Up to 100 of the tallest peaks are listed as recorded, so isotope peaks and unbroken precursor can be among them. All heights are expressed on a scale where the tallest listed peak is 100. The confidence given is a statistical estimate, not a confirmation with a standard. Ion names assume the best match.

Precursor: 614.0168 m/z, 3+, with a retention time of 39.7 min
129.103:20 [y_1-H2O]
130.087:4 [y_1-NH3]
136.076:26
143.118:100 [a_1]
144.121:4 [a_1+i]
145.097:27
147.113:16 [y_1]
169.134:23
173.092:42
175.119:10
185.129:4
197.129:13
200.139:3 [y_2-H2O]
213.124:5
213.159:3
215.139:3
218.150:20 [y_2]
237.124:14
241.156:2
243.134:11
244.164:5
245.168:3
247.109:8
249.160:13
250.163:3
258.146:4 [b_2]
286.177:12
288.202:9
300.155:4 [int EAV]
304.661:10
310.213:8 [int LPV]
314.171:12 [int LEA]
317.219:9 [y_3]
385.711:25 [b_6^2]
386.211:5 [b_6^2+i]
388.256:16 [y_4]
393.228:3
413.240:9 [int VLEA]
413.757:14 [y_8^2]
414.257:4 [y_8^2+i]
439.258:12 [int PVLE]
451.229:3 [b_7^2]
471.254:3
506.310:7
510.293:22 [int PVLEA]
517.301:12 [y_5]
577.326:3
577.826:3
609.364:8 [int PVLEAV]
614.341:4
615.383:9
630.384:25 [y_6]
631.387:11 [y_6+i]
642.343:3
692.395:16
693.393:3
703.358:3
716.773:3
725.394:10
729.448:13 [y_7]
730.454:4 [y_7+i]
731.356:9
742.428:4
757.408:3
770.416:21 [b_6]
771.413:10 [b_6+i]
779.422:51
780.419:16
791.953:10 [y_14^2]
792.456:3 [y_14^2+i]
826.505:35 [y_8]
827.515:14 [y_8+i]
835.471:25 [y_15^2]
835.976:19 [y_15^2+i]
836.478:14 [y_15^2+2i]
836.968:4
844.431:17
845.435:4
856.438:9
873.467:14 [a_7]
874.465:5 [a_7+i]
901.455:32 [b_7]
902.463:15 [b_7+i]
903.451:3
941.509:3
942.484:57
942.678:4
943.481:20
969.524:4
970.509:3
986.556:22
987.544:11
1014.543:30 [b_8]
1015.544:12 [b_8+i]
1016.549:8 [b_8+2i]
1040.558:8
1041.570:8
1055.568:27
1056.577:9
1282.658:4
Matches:
1. (cam)-ISNIREMLPVLEAVAK (high, 85%)
Mods: carbamidomethylation on the N-terminus; Error: -0.1 ppm; Intensity explained: 52%; Backbone bonds with an ion: 12 of 15; Neutral mass: 1839.029 Da

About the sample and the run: The digestion used trypsin. The measurements used Q Exactive as the mass spectrometer and HCD for fragmentation.